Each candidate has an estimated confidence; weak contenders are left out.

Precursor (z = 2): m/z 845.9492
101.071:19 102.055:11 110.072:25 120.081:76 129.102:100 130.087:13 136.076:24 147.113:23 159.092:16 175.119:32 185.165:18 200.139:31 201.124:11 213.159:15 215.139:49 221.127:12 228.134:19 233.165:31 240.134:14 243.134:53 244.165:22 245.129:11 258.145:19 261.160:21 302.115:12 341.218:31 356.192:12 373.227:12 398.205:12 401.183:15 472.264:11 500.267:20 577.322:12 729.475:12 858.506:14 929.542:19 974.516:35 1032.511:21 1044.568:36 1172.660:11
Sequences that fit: {"LFEEKDAEAVILGTR": "99%"}
Molecular formula: C75H123N19O25; Monoisotopic mass: 1689.8938 Da; Error: -5.9 ppm; Backbone bonds with an ion: 6 of 14; Organism: Neurospora crassa
Peak labels:
102.06 → Imm-E
120.08 → Imm-F
175.12 → y1
233.17 → a2
261.16 → b2
858.51 → y8
929.54 → y9
1044.57 → y10
1172.66 → y11

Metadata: The specimen is from Neurospora crassa. Sample conditions: strain: FGSC 2489; genotype: wild type; medium: Vogel's salts, pre-grown on 2% sucrose; treatment: glucomannodextrins; dose: 2 mM; time: 2 minute. The protease here was trypsin. Run on Q Exactive.